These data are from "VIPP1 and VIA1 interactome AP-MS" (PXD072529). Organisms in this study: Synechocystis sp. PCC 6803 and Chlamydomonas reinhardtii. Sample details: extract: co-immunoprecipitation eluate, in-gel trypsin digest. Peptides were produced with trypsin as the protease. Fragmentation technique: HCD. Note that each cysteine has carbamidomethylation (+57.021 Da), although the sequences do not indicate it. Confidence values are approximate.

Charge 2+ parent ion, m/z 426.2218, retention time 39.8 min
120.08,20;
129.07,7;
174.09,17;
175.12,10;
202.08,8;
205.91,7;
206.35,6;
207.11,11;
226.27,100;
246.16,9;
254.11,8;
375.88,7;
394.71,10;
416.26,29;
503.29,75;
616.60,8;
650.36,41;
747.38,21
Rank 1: NSFSGLAR [99%]
PTMs: none | Elemental formula: C36H58N12O12 | Precursor mass error: -0.8 ppm | Intensity explained: 53% | Bonds covered: 5 of 7 | Neutral mass: 850.429 Da
Assignments: 120.08 -> imm. F; 174.09 -> a2; 175.12 -> y1; 202.08 -> b2; 246.16 -> y2; 416.26 -> y4; 503.29 -> y5; 650.36 -> y6